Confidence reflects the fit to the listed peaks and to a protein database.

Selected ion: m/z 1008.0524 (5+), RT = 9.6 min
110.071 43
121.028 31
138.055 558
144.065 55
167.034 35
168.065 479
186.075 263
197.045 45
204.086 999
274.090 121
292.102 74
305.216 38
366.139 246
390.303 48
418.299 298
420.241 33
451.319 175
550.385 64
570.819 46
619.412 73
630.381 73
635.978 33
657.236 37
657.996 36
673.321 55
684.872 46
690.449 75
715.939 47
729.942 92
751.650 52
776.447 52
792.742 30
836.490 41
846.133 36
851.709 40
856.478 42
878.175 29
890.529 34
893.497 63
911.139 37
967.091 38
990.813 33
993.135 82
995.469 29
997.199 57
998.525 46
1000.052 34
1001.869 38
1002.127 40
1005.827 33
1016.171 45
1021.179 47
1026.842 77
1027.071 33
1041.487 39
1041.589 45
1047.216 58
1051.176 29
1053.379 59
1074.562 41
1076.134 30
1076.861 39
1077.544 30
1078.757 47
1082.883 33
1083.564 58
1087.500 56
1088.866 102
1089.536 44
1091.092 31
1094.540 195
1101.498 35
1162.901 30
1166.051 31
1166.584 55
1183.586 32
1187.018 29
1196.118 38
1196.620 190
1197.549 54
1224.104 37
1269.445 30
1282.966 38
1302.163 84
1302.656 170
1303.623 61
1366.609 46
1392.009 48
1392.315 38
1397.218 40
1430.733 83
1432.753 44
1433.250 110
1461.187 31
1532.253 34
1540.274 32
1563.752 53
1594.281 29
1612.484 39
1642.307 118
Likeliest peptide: [TMTpro]-DGSIVIHNLDYSDNGTFTC[Carbamidomethyl]DVK[TMTpro] with an N-glycan of about 1956 Da, composition not settled, taking the precursor as the M+2 isotope peak (highly likely)
Peaks accounted for:
110.071,imm. H
138.055,HexNAc fragment
144.065,HexNAc fragment
168.065,HexNAc-2H2O
186.075,HexNAc-H2O
204.086,HexNAc
305.216,tag ion
366.139,HexHexNAc
420.241,b1
451.319,y1
550.385,y2
570.819,b8^2+
684.872,b10^2+
776.447,b5
1026.842,Y0^3+
1094.540,Y1^3+

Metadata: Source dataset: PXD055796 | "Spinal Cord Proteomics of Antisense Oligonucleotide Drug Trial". The sample is from Homo sapiens. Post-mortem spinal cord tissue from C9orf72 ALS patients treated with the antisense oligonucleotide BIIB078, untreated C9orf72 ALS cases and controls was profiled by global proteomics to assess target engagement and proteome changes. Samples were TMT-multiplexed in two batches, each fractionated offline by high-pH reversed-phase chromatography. Experimental condition: run type: fraction series; material: spinal cord tissue; extract: high-pH reversed-phase peptide fraction; fraction: 60. The sample was digested using trypsin. How were the spectra acquired? On Orbitrap Astral, using HCD.